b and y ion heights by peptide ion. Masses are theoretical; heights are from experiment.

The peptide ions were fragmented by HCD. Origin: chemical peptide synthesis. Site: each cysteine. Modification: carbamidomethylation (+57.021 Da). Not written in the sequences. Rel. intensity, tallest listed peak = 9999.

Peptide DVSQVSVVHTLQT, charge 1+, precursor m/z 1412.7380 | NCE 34
599.315 ... 9999 = y5
529.262 ... 4089 = b5
951.489 ... 4067 = b9
1052.537 ... 3755 = b10
698.383 ... 3064 = y6
430.193 ... 2842 = b4
616.294 ... 2442 = b6
814.430 ... 2024 = b8
715.362 ... 1959 = b7
215.103 ... 1727 = b2
1165.621 ... 1452 = b11
1293.680 ... 1326 = b12
884.484 ... 1223 = y8
462.256 ... 1133 = y4
302.135 ... 660 = b3
797.452 ... 622 = y7
248.124 ... 588 = y2
361.208 ... 330 = y3
983.552 ... 277 = y9
1198.643 ... 253 = y11
1297.711 ... 222 = y12
1111.611 ... 99 = y10

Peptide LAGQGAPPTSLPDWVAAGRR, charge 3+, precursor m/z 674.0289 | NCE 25
761.910 ... 9999 = y14(2+)
825.939 ... 3154 = y16(2+)
918.479 ... 1003 = y18(2+)
797.428 ... 813 = y15(2+)
498.267 ... 625 = b6
185.128 ... 601 = b2
713.383 ... 562 = y13(2+)
370.208 ... 444 = b4
815.464 ... 235 = y7
242.150 ... 231 = b3
889.968 ... 176 = y17(2+)
953.998 ... 162 = y19(2+)
427.230 ... 131 = b5
408.235 ... 90 = y7(2+)
614.333 ... 83 = y11(2+)
175.119 ... 68 = y1
664.857 ... 63 = y12(2+)
514.275 ... 56 = y9(2+)
388.242 ... 29 = y3
595.320 ... 26 = b7
570.817 ... 25 = y10(2+)
1027.543 ... 16 = y9
530.316 ... 13 = y5
993.536 ... 12 = b11
265.662 ... 10 = y5(2+)
459.279 ... 8 = y4

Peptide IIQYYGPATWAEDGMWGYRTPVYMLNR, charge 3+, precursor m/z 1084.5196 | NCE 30
1286.099 ... 9999 = y22(2+)
872.427 ... 6948 = y14(2+)
1257.588 ... 5903 = y21(2+)
355.234 ... 5688 = b3
1367.631 ... 5561 = y23(2+)
1449.162 ... 3322 = y24(2+)
1123.020 ... 2470 = y18(2+)
227.175 ... 1902 = b2
1029.980 ... 1892 = y17(2+)
1173.543 ... 1709 = y19(2+)
518.297 ... 1620 = b4
929.940 ... 993 = y15(2+)
994.461 ... 922 = y16(2+)
1513.192 ... 839 = y25(2+)
175.119 ... 751 = y1
892.471 ... 749 = y7
1278.604 ... 656 = b22(2+)
778.396 ... 613 = y12(2+)
1209.062 ... 345 = y20(2+)
993.519 ... 339 = y8
685.356 ... 260 = y11(2+)
738.382 ... 251 = b6
681.361 ... 238 = b5
696.350 ... 178 = y5

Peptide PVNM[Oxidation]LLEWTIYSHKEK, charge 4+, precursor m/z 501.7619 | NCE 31
458.207 ... 9999 = b4
571.291 ... 9950 = b5
791.405 ... 6679 = y6
596.311 ... 4960 = y9(2+)
1005.536 ... 3769 = y8
660.833 ... 3735 = y10(2+)
628.341 ... 3696 = y5
503.272 ... 3559 = y8(2+)
311.171 ... 3464 = b3
904.489 ... 2925 = y7
452.748 ... 2084 = y7(2+)
684.375 ... 2033 = b6
147.113 ... 2021 = y1
396.206 ... 1428 = y6(2+)
404.250 ... 1174 = y3
813.417 ... 1144 = b7
541.309 ... 987 = y4
717.375 ... 479 = y11(2+)
197.128 ... 449 = b2
276.155 ... 436 = y2

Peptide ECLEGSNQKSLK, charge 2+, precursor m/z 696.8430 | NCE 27
861.479 ... 9999 = y8
990.521 ... 7367 = y9
290.081 ... 6659 = b2
1103.605 ... 5624 = y10
632.322 ... 3935 = y11(2+)
552.306 ... 2927 = y10(2+)
347.229 ... 2739 = y3
403.165 ... 2467 = b3
147.113 ... 2448 = y1
804.457 ... 1667 = y7
717.425 ... 1400 = y6
1246.573 ... 1289 = b11
532.207 ... 1168 = b4
260.197 ... 1088 = y2
475.324 ... 1009 = y4
495.764 ... 967 = y9(2+)
431.243 ... 798 = y8(2+)
603.382 ... 547 = y5
1133.489 ... 527 = b10
918.362 ... 423 = b8
1046.457 ... 284 = b9
567.248 ... 230 = b10(2+)
676.261 ... 158 = b6
790.304 ... 77 = b7
589.229 ... 71 = b5